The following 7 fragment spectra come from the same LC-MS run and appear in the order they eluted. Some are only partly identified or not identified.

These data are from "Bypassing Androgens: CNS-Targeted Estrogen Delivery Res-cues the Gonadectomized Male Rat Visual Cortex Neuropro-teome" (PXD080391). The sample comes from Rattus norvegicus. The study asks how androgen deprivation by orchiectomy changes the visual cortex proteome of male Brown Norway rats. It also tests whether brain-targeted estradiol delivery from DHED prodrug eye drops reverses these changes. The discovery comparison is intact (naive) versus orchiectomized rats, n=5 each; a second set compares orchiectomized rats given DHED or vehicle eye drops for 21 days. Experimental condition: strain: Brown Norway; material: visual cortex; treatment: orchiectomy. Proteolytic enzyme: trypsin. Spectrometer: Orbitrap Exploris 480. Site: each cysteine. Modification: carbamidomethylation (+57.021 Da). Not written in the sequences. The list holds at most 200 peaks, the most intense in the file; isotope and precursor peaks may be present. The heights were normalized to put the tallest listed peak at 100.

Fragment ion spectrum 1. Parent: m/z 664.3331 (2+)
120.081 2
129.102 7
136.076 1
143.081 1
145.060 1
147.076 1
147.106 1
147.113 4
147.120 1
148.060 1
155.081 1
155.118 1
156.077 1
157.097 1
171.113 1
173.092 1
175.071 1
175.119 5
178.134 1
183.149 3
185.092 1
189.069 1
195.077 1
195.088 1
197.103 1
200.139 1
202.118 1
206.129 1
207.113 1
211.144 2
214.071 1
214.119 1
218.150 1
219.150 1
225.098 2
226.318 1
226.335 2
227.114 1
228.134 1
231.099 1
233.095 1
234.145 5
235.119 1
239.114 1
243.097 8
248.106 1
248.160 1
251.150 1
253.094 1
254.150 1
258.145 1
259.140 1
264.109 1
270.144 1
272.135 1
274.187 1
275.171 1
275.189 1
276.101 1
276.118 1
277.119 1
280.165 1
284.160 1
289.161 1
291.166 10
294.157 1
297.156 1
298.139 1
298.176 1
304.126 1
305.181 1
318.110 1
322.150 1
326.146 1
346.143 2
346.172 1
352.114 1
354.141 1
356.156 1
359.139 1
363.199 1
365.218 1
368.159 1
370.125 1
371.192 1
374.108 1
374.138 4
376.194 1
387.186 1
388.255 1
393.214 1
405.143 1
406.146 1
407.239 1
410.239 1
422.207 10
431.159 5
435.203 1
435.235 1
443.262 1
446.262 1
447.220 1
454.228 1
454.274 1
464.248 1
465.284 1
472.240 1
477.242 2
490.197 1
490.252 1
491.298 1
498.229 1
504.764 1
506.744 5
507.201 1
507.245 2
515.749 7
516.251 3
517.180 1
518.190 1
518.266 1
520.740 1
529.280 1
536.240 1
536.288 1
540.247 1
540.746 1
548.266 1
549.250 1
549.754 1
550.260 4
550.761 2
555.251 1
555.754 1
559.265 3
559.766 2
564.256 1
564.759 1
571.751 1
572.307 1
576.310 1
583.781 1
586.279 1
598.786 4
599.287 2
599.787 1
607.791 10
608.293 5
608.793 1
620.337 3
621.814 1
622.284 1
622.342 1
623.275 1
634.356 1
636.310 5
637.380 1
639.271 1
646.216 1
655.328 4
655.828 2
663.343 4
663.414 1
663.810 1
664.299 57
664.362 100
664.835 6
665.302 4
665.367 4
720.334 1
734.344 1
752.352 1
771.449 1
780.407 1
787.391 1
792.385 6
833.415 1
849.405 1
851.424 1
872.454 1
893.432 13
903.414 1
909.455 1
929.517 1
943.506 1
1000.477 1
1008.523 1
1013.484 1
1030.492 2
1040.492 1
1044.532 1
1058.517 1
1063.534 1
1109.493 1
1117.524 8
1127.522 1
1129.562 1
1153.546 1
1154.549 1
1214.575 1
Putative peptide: LPSHTESVTSNR (confidence 0.99)
Modified residues: none; Order not shown by the fragments: E6-S7
Matched peaks:
157.097	internal PS-CO
175.119	y1
183.149	a2
185.092	internal PS
197.103	internal SH-CO
211.144	b2
225.098	internal SH
231.099	internal TE
239.114	internal HT
272.135	y2-NH3
280.165	b3-H2O
289.161	y2
298.176	b3
322.150	internal PSH
326.146	internal SHT
368.159	internal HTE
376.194	y3
407.239	a4
435.235	b4
447.220	y8²⁺
477.242	y4
506.744	y9-H2O²⁺
507.245	y9-H2O²⁺+i
515.749	y9²⁺
516.251	y9²⁺+i
536.288	b5
550.260	y10-H2O²⁺
550.761	y10-H2O²⁺+i
559.265	y10²⁺
559.766	y10²⁺+i
576.310	y5
598.786	y11-H2O²⁺
599.287	y11-H2O²⁺+i
599.787	y11-H2O²⁺+2i
607.791	y11²⁺
608.293	y11²⁺+i
608.793	y11²⁺+2i
639.271	internal PSHTES
655.328	p-H2O²⁺
655.828	p-H2O²⁺+i
734.344	b7-H2O
752.352	b7
792.385	y7
833.415	b8-H2O
851.424	b8
893.432	y8
1030.492	y9
1117.524	y10
1153.546	b11
1154.549	b11+i
1214.575	y11

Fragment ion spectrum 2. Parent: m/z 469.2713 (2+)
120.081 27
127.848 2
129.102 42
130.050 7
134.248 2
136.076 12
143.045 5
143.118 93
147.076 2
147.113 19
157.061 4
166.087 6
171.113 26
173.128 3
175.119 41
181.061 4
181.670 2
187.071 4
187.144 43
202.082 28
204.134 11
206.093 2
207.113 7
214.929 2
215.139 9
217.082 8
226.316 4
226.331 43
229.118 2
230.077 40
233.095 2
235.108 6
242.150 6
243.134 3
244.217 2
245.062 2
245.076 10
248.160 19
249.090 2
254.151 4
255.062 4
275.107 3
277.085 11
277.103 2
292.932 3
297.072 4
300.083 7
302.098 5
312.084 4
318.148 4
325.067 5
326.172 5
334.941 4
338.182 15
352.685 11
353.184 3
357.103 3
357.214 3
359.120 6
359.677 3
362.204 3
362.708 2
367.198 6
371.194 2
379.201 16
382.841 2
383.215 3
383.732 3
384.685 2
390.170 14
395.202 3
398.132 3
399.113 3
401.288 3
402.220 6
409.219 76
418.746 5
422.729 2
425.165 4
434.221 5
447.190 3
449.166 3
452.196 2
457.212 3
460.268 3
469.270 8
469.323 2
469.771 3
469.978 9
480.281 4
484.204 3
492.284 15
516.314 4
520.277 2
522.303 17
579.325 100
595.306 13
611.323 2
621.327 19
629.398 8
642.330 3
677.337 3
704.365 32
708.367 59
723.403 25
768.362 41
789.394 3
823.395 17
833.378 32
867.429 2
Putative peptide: TLKDLYGK (confidence 0.90)
Modified residues: none; Order not shown by the fragments: none
Matched peaks:
129.102	y1-H2O
136.076	Imm-Y
147.113	y1
187.144	a2
204.134	y2
215.139	b2
362.204	y6²⁺
362.708	y6²⁺+i
367.198	y3
418.746	y7²⁺
460.268	p-H2O²⁺
469.270	p²⁺
469.771	p²⁺+i
480.281	y4
595.306	y5
723.403	y6

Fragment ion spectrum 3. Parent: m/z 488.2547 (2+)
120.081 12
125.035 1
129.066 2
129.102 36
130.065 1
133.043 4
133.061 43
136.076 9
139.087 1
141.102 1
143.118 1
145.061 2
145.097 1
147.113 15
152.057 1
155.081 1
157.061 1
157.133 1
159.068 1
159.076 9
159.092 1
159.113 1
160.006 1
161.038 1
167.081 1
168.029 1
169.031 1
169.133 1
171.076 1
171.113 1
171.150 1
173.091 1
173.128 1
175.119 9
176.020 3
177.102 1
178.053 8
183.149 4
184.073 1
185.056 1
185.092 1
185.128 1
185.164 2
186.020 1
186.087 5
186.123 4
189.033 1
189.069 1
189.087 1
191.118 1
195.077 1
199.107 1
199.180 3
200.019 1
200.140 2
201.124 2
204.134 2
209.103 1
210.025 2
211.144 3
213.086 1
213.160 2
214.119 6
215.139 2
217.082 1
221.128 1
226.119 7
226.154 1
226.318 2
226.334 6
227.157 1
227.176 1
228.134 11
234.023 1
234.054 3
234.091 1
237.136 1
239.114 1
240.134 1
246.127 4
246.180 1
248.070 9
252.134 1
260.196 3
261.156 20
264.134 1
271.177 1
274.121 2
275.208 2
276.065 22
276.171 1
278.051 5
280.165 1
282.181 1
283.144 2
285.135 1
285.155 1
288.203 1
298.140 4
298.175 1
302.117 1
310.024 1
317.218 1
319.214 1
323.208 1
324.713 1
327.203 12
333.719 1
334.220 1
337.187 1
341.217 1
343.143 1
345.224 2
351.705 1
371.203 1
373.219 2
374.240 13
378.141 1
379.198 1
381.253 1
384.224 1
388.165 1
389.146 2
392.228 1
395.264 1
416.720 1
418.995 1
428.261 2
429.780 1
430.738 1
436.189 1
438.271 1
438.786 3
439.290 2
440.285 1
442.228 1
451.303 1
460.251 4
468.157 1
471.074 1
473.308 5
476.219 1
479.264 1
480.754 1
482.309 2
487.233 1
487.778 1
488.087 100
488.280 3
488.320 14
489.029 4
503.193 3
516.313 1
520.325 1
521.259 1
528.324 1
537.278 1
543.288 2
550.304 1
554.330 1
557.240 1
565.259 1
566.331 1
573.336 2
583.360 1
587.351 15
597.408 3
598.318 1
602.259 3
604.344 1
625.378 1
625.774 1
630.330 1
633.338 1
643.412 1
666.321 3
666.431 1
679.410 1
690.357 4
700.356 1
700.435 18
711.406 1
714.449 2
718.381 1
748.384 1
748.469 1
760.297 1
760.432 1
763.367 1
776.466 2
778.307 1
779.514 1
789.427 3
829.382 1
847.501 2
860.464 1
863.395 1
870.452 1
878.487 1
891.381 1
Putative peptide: QVVLNCSR (confidence 0.50) / DCLNVLNK (confidence 0.20)
Matched peaks under the best match:
133.043	Imm-C(cam)
175.119	y1
200.140	a2
228.134	b2
327.203	b3
440.285	b4
554.330	b5

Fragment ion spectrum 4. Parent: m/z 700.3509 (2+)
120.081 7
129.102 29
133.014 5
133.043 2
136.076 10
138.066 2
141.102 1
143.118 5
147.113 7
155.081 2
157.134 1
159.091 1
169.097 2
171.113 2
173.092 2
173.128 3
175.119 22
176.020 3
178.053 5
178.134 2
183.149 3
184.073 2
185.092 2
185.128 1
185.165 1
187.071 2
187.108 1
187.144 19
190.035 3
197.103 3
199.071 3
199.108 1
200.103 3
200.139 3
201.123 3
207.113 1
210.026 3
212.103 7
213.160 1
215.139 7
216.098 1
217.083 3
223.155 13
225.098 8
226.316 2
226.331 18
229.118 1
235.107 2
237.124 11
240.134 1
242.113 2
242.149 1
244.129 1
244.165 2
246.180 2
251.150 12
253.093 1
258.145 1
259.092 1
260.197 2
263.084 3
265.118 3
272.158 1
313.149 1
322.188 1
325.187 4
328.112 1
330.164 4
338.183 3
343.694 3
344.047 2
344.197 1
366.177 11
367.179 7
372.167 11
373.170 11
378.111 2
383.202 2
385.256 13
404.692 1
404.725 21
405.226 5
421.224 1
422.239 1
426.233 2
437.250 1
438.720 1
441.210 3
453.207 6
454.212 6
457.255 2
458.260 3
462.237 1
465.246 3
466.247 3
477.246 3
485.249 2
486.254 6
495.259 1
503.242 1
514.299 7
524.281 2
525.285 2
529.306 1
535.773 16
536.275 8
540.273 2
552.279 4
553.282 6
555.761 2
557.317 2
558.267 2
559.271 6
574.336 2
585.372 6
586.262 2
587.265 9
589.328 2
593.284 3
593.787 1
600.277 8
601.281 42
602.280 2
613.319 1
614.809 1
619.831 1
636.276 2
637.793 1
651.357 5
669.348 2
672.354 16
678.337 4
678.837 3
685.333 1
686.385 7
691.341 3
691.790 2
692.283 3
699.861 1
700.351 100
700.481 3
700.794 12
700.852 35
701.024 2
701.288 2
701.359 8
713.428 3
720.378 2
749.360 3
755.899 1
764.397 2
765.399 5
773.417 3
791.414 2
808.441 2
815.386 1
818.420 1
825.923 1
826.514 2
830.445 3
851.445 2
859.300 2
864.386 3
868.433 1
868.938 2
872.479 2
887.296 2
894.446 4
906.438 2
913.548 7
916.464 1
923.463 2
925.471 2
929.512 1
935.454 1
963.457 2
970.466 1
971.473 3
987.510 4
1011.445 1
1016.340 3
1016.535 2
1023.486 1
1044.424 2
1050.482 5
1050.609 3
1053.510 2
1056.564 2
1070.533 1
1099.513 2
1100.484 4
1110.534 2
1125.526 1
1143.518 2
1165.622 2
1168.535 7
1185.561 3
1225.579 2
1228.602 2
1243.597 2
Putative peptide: TIDFDAYSVGRR (confidence 0.90)
Modified residues: none; Order not shown by the fragments: T1-I2, A6-Y7, S8-R11
Matched peaks:
120.081	Imm-F
136.076	Imm-Y
175.119	y1
187.144	a2
215.139	b2
244.129	internal SVG
330.164	b3
404.725	y7²⁺
405.226	y7²⁺+i
462.237	y8²⁺
535.773	y9²⁺
536.275	y9²⁺+i
557.317	y5-NH3
574.336	y5
593.284	y10²⁺
593.787	y10²⁺+i
691.341	p-H2O²⁺
700.351	p²⁺
700.852	p²⁺+i
701.359	p²⁺+2i
720.378	y6-NH3
791.414	y7-NH3
808.441	y7
906.438	y8-NH3
923.463	y8
1053.510	y9-NH3
1070.533	y9
1168.535	y10-NH3
1185.561	y10
1225.579	b11

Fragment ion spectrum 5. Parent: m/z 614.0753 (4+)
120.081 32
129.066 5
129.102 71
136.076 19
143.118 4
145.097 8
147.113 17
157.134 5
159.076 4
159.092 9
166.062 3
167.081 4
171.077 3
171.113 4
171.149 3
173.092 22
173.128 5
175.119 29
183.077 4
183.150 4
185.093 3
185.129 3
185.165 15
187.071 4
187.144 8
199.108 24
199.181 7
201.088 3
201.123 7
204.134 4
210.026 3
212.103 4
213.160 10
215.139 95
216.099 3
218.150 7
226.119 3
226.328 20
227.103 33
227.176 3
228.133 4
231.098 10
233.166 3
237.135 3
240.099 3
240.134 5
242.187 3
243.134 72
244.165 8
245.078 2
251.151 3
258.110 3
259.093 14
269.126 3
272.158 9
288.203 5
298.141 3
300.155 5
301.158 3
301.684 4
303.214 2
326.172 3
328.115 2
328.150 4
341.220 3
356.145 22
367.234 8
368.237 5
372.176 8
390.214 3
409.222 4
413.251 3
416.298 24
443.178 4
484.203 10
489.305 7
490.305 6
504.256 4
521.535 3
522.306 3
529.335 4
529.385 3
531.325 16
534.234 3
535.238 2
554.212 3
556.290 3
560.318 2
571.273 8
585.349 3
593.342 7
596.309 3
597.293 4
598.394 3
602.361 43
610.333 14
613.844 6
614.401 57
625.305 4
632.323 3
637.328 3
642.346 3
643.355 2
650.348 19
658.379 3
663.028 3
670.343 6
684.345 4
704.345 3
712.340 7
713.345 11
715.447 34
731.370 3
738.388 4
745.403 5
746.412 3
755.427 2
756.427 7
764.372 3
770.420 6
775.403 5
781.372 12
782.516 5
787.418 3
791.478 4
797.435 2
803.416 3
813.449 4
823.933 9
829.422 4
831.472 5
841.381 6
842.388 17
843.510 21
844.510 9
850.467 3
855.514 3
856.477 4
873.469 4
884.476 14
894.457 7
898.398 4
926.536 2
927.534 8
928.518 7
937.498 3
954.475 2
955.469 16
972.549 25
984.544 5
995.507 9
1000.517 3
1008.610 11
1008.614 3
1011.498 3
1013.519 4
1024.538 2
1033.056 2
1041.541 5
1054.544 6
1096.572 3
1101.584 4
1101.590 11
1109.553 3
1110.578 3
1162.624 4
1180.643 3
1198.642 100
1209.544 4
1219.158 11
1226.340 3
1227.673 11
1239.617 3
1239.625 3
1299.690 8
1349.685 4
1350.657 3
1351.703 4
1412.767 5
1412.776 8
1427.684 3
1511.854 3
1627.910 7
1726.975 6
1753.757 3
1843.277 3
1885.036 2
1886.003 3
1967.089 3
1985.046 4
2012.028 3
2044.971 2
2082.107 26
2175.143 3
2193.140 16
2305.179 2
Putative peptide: LEEPEESKVLTPEEQLADKLR (confidence 0.99)
Modified residues: none; Order not shown by the fragments: L1-E2, S7-K8
Matched peaks:
157.134	internal LA-CO
159.076	internal AD-CO
171.113	internal TP-CO
175.119	y1
185.129	internal LA
185.165	internal VL-CO
187.071	internal AD
199.108	internal TP
213.160	internal VL
215.139	a2
227.103	internal EP
231.098	internal EE-CO
240.099	internal EQ-H2O
242.187	internal KL
243.134	b2
258.110	internal EQ
259.093	internal EE
288.203	y2
300.155	internal LAD
301.684	y5²⁺
328.150	internal TPE
356.145	internal EEP
372.176	b3
413.251	y7-H2O²⁺
416.298	y3
443.178	internal PEES
484.203	internal PEEQ
531.325	y4
571.273	internal PEESK
602.361	y5
650.348	y11²⁺
670.343	internal PEESKV
715.447	y6
756.427	y13²⁺
843.510	y7
844.510	y7+i
928.518	y16²⁺
972.549	y8
1101.590	y9
1198.642	y10
1299.690	y11
1412.776	y12
1511.854	y13
1726.975	y15
1985.046	y17
2082.107	y18
2193.140	y19-H2O

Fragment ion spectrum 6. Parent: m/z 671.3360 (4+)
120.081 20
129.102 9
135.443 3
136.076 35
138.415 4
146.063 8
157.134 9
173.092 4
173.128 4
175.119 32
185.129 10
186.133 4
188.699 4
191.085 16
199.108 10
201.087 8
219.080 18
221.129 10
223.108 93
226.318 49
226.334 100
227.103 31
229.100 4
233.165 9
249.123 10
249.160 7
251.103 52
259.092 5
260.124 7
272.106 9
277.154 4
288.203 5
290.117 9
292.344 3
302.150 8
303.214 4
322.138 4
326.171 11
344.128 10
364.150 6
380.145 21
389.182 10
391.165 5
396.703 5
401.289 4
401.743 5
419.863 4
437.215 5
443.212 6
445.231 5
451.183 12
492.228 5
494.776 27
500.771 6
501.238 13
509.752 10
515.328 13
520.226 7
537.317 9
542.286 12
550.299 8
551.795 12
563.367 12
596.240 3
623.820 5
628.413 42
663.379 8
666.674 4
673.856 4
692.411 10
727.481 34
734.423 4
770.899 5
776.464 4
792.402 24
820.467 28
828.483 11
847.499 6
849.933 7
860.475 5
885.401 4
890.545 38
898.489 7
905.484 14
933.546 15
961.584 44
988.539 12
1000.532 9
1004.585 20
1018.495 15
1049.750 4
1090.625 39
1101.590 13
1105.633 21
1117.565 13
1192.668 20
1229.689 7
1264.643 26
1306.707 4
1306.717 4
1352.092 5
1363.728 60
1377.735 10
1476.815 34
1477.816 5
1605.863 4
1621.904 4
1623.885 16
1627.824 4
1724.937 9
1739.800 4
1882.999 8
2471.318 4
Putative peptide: LAEEVPMDVASYLYTGDFHQLKR (confidence 0.99)
Modified residues: none; Order not shown by the fragments: L1-A2, P6-D8, G16-D17, F18-L21
Matched peaks:
120.081	Imm-F
136.076	Imm-Y
157.134	a2
175.119	y1
185.129	b2
303.214	y2
443.212	b4
500.771	y8²⁺
542.286	b5
623.820	y10-H2O²⁺
770.899	y12²⁺
828.483	y6
849.933	y14²⁺
885.401	b8
1000.532	y8
1101.590	y9
1264.643	y10
1377.735	y11
1627.824	y13
Likely also present: SYEAYVLNIIR, charge 2, m/z 670.86; its peaks: b2 251.103, y2 288.203, b3 380.145, y3 401.289, b4 451.183, y4 515.328, y5 628.413, y6 727.481, y7 890.545, y8 961.584, y9 1090.625

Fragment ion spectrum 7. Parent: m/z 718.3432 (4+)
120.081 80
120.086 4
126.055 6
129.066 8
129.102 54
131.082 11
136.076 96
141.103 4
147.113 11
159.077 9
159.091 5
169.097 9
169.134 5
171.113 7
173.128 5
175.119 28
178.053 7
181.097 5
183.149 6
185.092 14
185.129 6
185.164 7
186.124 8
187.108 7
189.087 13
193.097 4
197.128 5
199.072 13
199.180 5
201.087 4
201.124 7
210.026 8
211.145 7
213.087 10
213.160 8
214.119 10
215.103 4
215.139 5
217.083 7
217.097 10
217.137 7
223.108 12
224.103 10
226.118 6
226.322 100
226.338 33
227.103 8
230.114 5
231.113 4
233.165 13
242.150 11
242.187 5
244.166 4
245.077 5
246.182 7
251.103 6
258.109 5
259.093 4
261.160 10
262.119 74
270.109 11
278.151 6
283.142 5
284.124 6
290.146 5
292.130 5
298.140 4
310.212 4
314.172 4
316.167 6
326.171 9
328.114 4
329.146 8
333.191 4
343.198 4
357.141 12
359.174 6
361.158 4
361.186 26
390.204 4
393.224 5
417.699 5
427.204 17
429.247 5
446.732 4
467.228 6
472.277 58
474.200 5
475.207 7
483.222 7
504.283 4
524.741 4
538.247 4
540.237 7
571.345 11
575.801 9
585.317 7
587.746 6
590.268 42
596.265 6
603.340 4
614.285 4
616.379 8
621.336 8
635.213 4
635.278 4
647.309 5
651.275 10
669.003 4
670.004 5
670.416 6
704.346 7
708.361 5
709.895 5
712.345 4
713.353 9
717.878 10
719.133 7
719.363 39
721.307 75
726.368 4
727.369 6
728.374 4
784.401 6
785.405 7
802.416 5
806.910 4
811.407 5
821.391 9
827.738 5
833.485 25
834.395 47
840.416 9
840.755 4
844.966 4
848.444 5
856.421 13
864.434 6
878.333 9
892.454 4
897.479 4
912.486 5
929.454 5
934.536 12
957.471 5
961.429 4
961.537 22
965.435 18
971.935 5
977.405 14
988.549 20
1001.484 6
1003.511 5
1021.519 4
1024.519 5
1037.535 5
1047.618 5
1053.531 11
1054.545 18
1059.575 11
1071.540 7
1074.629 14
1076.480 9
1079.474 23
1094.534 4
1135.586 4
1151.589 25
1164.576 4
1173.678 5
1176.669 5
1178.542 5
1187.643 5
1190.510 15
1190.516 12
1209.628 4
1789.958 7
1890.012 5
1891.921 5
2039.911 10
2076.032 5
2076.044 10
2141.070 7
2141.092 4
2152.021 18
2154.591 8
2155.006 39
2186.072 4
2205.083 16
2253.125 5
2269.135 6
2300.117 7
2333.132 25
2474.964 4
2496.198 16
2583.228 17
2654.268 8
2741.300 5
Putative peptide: ESASYQEALARLEEEGQSLKEEM(+15.99)AR (confidence 0.90)
Modified residues: oxidation on M23; Order not shown by the fragments: A10-E14, G16-S18, L19-K20, E21-A24
Matched peaks:
136.076	Imm-Y
175.119	y1
189.087	a2
199.072	b2-H2O
217.083	b2
270.109	b3-H2O
357.141	b4-H2O
446.732	y7²⁺
647.309	y11²⁺
651.275	y5
669.003	y17³⁺
892.454	y7
961.429	b9-H2O
1094.534	y19-NH3²⁺
1164.576	y10
1891.921	y16
2076.044	y18
2141.070	y19-CH4SO
2205.083	y19
2269.135	y20-CH4SO
2333.132	y20
2496.198	y21
2583.228	y22
2654.268	y23
2741.300	y24
Likely also present: DPDCFKDVVNMLMYHDR, charge 3, m/z 718.99; its peaks: b2 213.087, y2 290.146, b3 328.114, y3 427.204, y4 590.268, b5 635.213, y5 721.307, y6 834.395, b7 878.333, y7 965.435, b8 977.405, y8 1079.474, y9 1178.542, b10 1190.510, y16 2039.911